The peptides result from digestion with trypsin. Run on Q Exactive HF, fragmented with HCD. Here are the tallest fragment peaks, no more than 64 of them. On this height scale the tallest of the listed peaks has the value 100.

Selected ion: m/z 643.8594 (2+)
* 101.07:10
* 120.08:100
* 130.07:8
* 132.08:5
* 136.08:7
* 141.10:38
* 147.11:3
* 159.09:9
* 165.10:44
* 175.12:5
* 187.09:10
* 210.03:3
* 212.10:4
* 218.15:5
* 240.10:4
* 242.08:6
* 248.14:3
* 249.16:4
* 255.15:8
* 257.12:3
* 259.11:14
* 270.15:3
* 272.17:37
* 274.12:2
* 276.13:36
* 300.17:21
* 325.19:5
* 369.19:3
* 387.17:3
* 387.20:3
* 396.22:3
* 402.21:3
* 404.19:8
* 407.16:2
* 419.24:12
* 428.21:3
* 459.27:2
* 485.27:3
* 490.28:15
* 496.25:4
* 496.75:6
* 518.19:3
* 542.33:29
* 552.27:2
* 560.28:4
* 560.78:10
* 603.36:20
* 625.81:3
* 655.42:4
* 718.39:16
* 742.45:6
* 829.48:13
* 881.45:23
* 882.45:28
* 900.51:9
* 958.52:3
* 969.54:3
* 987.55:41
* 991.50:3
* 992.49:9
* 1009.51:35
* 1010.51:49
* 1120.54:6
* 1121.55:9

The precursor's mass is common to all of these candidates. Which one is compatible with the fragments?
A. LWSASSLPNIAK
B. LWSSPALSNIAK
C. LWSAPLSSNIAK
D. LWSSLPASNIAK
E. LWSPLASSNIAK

Best fit: A
Match counts for b and y ions: 10 for A, 6 for B, 7 for C, 6 for D and 6 for E.

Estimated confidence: firm
Interpreted peaks:
147.11 → y1+
159.09 → immonium W
218.15 → y2+
272.17 → a2+
300.17 → b2+
325.19 → internal-LPN
369.19 → b3-H2O+
387.20 → b3+
396.22 → internal-PNIA
485.27 → y10-H2O++
542.33 → y5+
655.42 → y6+
742.45 → y7+
829.48 → y8+
900.51 → y9+
969.54 → y10-H2O+
987.55 → y10+
Probably mixed in: FQQYDLAFPR (2+), giving y1+ 175.12, b2+ 276.13, b3+ 404.19, y3+ 419.24, y4+ 490.28, y5+ 603.36, y6+ 718.39, y7+ 881.45, y8+ 1009.51